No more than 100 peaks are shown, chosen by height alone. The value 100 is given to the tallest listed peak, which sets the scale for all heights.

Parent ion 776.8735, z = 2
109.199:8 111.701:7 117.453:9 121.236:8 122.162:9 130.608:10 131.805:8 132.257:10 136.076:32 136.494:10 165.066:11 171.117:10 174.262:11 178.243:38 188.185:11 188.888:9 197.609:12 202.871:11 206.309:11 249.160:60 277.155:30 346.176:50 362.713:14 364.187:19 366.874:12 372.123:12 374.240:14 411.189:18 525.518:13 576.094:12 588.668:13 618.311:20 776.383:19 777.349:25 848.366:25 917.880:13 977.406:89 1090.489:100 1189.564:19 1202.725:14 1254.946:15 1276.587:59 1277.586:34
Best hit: LYSVLEDDEDVQK
Confidence in the match: 99%
PTMs: none
Formula: C67H105N15O27
Calculated mass: 1551.7304 Da
Error: +1.3 ppm
Intensity explained: 59%
Protein: Probable transcriptional regulatory protein SP_1922 (SP_1922, P67186)
Matched peaks: 374.240 y3+; 618.311 y5+; 848.366 y7+; 977.406 y8+; 1090.489 y9+; 1189.564 y10+; 1276.587 y11+; 277.155 b2+; 364.187 b3+; 346.176 b3-H2O+; 249.160 a2+; 136.076 immonium Y; 1277.586 y11+ 13C

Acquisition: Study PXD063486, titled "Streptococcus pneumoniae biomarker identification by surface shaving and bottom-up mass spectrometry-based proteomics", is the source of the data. The sample originates from Streptococcus pneumoniae. Recorded for this sample: strain: CCUG 17113; material: intact cells (surface-shaved peptides); medium: Columbia agar with 5% horse blood; time: 18 h (stationary phase); extract: trypsin surface shaving; method: Orbitrap Fusion Lumos, DDA. Cleavage enzyme: trypsin.